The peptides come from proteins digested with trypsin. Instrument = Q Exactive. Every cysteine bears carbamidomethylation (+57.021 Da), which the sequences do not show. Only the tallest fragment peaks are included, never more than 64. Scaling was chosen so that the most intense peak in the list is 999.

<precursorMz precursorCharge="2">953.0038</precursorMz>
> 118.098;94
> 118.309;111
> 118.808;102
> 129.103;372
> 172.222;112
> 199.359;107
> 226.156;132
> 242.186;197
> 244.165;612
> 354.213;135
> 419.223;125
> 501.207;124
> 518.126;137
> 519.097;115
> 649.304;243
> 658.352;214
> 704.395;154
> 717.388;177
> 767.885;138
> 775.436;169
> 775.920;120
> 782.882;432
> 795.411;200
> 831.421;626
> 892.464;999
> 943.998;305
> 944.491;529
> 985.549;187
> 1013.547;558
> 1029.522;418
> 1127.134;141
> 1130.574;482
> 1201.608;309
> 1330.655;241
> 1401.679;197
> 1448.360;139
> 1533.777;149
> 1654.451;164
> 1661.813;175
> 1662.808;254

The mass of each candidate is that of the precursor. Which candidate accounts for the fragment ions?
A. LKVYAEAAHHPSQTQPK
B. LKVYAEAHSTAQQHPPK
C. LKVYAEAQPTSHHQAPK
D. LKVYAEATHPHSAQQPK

Choice D, LKVYAEATHPHSAQQPK.

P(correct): 98%
Fragment annotation: 892.464 (y8); 831.421 (b15(2+)); 244.165 (y2); 1013.547 (b9); 944.491 (precursor-NH3(2+)); 1130.574 (y10); 782.882 (y14(2+)); 1029.522 (y9); 129.103 (y1-H2O); 1201.608 (y11); 943.998 (precursor-H2O(2+)); 1662.808 (b15 13C); 649.304 (internal-PHSAQQ); 1330.655 (y12); 658.352 (y6); 795.411 (y7); 1401.679 (y13); 242.186 (b2); 985.549 (a9); 1661.813 (b15); 775.436 (b7); 704.395 (b6); 1533.777 (b14); 354.213 (y3-H2O); 226.156 (y2-H2O)